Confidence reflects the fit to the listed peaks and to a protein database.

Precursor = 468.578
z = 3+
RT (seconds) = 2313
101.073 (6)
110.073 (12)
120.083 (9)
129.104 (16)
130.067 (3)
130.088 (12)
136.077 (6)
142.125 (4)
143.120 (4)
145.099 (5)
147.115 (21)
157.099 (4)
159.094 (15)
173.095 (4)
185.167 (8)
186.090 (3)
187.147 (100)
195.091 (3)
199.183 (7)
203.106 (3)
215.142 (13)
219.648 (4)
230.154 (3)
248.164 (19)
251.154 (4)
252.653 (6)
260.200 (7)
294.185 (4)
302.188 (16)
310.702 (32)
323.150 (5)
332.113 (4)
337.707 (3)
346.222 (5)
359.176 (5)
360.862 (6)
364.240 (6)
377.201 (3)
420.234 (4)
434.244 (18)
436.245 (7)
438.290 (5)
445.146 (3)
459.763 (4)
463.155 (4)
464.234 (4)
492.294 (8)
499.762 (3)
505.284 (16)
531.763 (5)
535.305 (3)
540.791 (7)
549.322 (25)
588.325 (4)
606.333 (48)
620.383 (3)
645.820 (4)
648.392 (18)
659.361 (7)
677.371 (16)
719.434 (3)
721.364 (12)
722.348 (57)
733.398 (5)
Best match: IVEHGNVM[+15.9949]DVFK
Conf.: very likely, 90%
Modified residues: oxidation on M8 | Molecular formula: C62H98N16O19S | Theoretical neutral mass: 1402.6915 Da | Explained intensity: 11% | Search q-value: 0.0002 | Protein: Methionine ABC transporter ATP-binding protein (RAK27_00455, A0AAW9K012) | Protein's organism: Carnobacterium maltaromaticum | Precursor neutral mass: 1402.712 Da
Fragment annotation: imm H (110.073), imm F (120.083), y1-NH3 (130.088), y1 (147.115), a2 (185.167), y2 (294.185), y9++ (531.763), y11++ (645.820)

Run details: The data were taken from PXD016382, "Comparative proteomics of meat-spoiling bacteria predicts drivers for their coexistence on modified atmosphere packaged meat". Recorded for this sample: material: bacterial cells; medium: meat simulation medium; time: exponential growth phase. The protease here was trypsin. Instrument: Q Exactive HF-X; fragmentation: HCD.